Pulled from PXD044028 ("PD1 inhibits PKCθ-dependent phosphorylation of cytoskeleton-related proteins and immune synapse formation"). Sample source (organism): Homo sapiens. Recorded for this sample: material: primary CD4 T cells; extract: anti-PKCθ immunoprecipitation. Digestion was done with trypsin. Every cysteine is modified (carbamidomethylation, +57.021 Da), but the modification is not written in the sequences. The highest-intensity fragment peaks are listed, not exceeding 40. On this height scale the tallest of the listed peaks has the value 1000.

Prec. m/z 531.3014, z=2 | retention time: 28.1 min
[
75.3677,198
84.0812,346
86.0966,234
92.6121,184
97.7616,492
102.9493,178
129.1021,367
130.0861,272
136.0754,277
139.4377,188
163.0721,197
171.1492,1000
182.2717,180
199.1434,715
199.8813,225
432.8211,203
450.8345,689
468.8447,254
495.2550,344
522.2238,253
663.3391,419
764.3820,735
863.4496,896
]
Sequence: VVVTTTSQAR (90%)
Modifications: none; Calculated mass: 1060.5877 Da; Matched intensity: 43%; Bond coverage: 3 of 9; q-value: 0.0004; Species: Homo sapiens; Residues the ladder does not order: T5-R10
Explained peaks: {"a2": 171.15, "y8": 863.45, "y7": 764.38, "b2": 199.14, "y6": 663.34}